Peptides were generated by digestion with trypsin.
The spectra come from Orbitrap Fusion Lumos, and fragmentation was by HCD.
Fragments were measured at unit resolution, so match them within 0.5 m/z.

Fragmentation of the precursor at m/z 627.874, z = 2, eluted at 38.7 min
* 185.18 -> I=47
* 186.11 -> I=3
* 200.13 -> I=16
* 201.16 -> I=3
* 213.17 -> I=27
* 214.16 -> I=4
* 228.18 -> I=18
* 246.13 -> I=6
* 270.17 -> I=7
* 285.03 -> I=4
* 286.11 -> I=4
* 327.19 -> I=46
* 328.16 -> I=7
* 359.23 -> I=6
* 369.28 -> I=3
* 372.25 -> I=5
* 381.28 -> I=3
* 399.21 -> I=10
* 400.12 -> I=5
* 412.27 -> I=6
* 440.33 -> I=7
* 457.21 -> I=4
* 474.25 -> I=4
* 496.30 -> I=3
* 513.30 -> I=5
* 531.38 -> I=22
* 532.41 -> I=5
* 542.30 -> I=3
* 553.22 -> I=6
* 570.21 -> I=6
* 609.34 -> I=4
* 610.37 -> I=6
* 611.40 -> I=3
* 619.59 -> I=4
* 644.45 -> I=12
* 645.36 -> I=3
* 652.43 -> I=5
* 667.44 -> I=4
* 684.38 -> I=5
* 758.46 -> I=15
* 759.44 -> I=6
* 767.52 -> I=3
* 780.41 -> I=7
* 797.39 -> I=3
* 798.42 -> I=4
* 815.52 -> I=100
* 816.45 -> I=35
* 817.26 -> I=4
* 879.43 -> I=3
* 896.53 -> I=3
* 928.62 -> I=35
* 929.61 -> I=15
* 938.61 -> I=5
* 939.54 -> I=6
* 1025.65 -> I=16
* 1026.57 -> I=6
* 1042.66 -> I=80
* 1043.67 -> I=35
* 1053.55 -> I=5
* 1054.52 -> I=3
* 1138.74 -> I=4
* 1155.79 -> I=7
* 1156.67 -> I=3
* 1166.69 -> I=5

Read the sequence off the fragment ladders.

From precursor m/z 627.874 and charge 2+, the neutral mass comes to 1253.733 Da.

y series, read from the C-terminus, starting from water plus a proton (19.018):
y2 246.13: +227.11 = a gap (could be A + R, or K/Q + V, or L/I + N, in either order)
y3 359.23: +113.10 = L/I
y4 474.25: +115.02 = D
y5 531.38: +57.13 = G
y6 644.45: +113.07 = L/I
y7 758.46: +114.01 = N
y8 815.52: +57.06 = G
y9 928.62: +113.10 = L/I
y10 1042.66: +114.04 = N
y11 1155.79: +113.13 = L/I
Last y ion to MH+: 98.95 = V

Reading from the N-terminal end, the b series starts at a proton (1.007):
b2 213.17: +212.16 = a gap (could be D + P, or L/I + V, in either order)
b3 327.19: +114.02 = N
b4 440.33: +113.14 = L/I
b6 611.40: +171.07 = a gap (could be G + N, in either order)
b(n) 896.53: +285.13 = a gap (could be E + R, or V + W, in either order)
End of the b ladder to MH+ - H2O: 340.20 = an unread stretch

These steps get as far as VLNLGNLGDL[227.11 Da], leaving the gaps open. L stands for leucine or isoleucine, which have the same mass.

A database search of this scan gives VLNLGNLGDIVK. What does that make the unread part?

- VK: calculated 227.163, observed 227.11
Total: 1253.734 Da calculated, 1253.733 Da from the precursor.

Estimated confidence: 99%
Fragment annotation: 185.18 = a2, 213.17 = b2, 228.18 = y2-H2O, 246.13 = y2, 327.19 = b3, 359.23 = y3, 399.21 = y8-H2O 2+, 412.27 = a4, 440.33 = b4, 474.25 = y4, 531.38 = y5, 532.41 = y5 13C, 611.40 = b6, 644.45 = y6, 645.36 = y6 13C, 758.46 = y7, 759.44 = y7 13C, 798.42 = y8-NH3, 815.52 = y8, 816.45 = y8 13C, 879.43 = b9-NH3, 896.53 = b9, 928.62 = y9, 929.61 = y9 13C, 1025.65 = y10-NH3, 1026.57 = y10-NH3 13C, 1042.66 = y10, 1043.67 = y10 13C, 1138.74 = y11-NH3, 1155.79 = y11, 1156.67 = y11 13C